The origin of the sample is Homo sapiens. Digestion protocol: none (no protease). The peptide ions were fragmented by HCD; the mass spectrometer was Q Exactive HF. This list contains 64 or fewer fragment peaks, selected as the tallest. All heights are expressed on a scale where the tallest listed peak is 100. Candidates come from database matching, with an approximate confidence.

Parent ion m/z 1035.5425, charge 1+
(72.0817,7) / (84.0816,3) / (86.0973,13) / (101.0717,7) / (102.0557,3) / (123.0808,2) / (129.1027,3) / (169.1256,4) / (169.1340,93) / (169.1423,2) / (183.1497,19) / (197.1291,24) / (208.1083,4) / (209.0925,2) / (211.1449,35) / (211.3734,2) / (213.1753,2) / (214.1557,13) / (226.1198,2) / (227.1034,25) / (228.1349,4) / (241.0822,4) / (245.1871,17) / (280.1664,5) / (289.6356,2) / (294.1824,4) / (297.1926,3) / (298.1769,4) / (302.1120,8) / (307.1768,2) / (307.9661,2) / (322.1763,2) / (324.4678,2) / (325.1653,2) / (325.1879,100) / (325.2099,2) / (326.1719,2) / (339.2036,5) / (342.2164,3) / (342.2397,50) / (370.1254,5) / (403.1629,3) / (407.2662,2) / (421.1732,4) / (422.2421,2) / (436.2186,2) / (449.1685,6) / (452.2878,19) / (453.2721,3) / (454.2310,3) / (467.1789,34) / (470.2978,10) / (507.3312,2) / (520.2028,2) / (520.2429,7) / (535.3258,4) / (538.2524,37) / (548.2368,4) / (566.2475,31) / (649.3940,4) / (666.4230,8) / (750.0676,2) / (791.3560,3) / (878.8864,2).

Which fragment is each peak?
immonium V = 72.0817 | immonium L/I = 86.0973 | immonium Q = 101.0717 | immonium E = 102.0557 | b2 = 241.0822 | y2 = 245.1871 | int. PVQ = 325.1879 | int. EPV = 326.1719 | int. QPL = 339.2036 | y3 = 342.2397 | b3 = 370.1254 | int. PVQP = 422.2421 | b4-18 = 449.1685 | y4-18 = 452.2878 | y4-17 = 453.2721 | int. EPVQ = 454.2310 | b4 = 467.1789 | y4 = 470.2978 | int. PVQPL = 535.3258 | a5 = 538.2524 | b5-18 = 548.2368 | b5 = 566.2475 | y6-17 = 649.3940 | y6 = 666.4230 | b7 = 791.3560

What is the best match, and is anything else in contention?
(-17.03)-QEEPVQPLL [0.99]

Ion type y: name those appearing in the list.
y2, y3, y4 and y6.